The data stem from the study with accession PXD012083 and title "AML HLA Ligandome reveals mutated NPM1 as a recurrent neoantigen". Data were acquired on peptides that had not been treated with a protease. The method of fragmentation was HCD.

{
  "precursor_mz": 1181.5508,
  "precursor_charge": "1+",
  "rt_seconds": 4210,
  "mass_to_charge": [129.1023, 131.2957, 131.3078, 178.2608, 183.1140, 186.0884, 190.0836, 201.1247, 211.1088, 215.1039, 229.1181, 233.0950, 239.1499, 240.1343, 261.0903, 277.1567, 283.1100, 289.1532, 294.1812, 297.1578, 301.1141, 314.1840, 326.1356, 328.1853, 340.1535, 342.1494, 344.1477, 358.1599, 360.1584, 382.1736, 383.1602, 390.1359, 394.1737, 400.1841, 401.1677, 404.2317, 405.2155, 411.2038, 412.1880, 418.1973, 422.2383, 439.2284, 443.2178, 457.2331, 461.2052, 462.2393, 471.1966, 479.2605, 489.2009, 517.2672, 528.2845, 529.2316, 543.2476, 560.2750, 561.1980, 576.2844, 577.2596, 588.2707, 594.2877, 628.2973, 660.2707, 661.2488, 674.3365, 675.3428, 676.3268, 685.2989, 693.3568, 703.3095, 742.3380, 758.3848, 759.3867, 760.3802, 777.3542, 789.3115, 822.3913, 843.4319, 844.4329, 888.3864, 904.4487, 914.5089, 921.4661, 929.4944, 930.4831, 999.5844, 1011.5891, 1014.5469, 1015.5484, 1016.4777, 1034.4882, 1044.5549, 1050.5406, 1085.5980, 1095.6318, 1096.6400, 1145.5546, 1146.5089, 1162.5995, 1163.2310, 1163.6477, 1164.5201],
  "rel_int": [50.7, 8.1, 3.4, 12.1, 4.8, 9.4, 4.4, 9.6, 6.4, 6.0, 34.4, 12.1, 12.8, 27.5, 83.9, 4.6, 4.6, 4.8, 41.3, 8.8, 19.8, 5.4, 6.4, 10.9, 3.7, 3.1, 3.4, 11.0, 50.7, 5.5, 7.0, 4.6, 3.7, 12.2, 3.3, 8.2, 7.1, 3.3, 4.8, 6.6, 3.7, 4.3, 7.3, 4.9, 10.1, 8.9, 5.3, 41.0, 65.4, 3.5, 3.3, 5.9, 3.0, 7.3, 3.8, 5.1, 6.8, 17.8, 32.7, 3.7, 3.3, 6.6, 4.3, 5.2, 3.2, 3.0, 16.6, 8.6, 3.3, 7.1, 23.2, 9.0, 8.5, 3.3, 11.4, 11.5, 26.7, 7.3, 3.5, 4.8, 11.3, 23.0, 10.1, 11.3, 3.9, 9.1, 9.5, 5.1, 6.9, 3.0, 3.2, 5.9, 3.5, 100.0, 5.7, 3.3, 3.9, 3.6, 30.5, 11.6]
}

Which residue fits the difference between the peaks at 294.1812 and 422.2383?
Measured gap 128.0571 versus residue mass 128.0586: a match to glutamine (Q).

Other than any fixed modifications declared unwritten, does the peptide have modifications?
No, nothing to report.

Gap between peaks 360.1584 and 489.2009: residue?
The peaks are 129.0425 apart, matching glutamate (E) with residue mass 129.0426.

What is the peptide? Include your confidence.
MEVEVDGQKF
Confidence: firm, 99%

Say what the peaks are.
233.0950 [a2] | 261.0903 [b2] | 294.1812 [y2] | 301.1141 [int. DGQ] | 314.1840 [int. GQK] | 326.1356 [int. EVD-H2O] | 328.1853 [int. VEV] | 344.1477 [int. EVD] | 358.1599 [int. EVE] | 360.1584 [b3] | 400.1841 [int. VDGQ] | 401.1677 [int. EVDG] | 404.2317 [y3-H2O] | 422.2383 [y3] | 461.2052 [a4] | 479.2605 [y4] | 489.2009 [b4] | 560.2750 [a5] | 577.2596 [y5-NH3] | 588.2707 [b5] | 594.2877 [y5] | 675.3428 [y6-H2O] | 676.3268 [y6-NH3] | 693.3568 [y6] | 822.3913 [y7] | 904.4487 [y8-NH3] | 921.4661 [y8] | 1016.4777 [b9] | 1164.5201 [precursor-NH3]

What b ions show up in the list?
b2, b3, b4, b5 and b9.

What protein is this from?
Spermatid perinuclear RNA-binding protein (STRBP, Q96SI9), residues 543 to 552; it is shared, with other genes numbering 1.